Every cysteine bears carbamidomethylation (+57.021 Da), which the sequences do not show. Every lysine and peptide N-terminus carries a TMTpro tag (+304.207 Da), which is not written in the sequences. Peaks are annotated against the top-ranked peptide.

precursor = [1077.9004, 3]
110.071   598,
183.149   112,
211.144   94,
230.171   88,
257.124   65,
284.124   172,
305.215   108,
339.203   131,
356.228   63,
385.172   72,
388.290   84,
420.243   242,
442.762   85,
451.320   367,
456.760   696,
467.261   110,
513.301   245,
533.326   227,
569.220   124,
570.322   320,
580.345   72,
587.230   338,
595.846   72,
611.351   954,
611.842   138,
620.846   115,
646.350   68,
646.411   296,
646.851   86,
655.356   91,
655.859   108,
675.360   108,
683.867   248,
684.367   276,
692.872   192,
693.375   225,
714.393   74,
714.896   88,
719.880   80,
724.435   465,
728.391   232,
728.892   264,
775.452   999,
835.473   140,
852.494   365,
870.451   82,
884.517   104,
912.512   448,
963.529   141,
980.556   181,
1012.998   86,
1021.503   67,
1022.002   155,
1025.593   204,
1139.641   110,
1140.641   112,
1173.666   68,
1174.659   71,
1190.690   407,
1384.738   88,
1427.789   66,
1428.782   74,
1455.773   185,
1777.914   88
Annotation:
- y1 +K, 451.32
- y2 +C, 611.35
- y3 +I, 724.44
- y4 +Q, 852.49
- y5 +Q, 980.56
- y7 +PL, 1190.69
- y7++, 595.85
- b1 +D, 420.24
- b2 +I, 533.33
- b3 +I, 646.41
- b4 +E, 775.45
- b5 +H, 912.51
- b5++, 456.76
- b6 +L, 1025.59
- b6++, 513.30
- b7 +N, 1139.64
- b7++, 570.32
- b8++ +T, 620.85
- b10 +SG, 1384.74
- b10++, 692.87
- b11 +A, 1455.77
- b11++, 728.39
- b17++, 1021.50
- y4-NH3, 835.47
- y5-NH3, 963.53
- y7-NH3, 1173.67
- b8-H2O++, 611.84
- b9-H2O++, 655.36
- b10-H2O++, 683.87
- b10-NH3++, 684.37
- b11-NH3++, 719.88
- b17-NH3++, 1013.00
- a5, 884.52
- a11, 1427.79
- int PL-CO, 183.15
- int PL, 211.14
- int QQ, 257.12
- int PAD, 284.12
- int PLQ, 339.20
- int PADT, 385.17
- int PLQQ, 467.26
- int PLQQI, 580.35
- int PADTSD, 587.23
- immonium H, 110.07
- whole tag, 305.22
- b9-H2O++ 13C, 655.86
- b10++ 13C, 693.38
- b11++ 13C, 728.89
- b17++ 13C, 1022.00
- b7 13C, 1140.64
- y7-NH3 13C, 1174.66
- a11 13C, 1428.78
Peptide call: DIIEHLNTSGAPADTSDPLQQICK, very high, 99%
Mods: only the fixed ones
Formula: C126[13C]14H229N33[15N]4O47S
Monoisotopic mass: 3230.6738 Da
Precursor mass error: +1.7 ppm
Backbone bonds with an ion: 16 of 23
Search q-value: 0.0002
Protein match: Nuclear pore glycoprotein p62 (NUP62, P37198)
Organism: Homo sapiens
Observed mass: 3230.679 Da

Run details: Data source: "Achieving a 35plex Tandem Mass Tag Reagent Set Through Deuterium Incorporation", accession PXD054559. The sample originates from Homo sapiens. Conditions of this sample: material: cells. Protein digestion was performed with trypsin. Acquired with HCD fragmentation.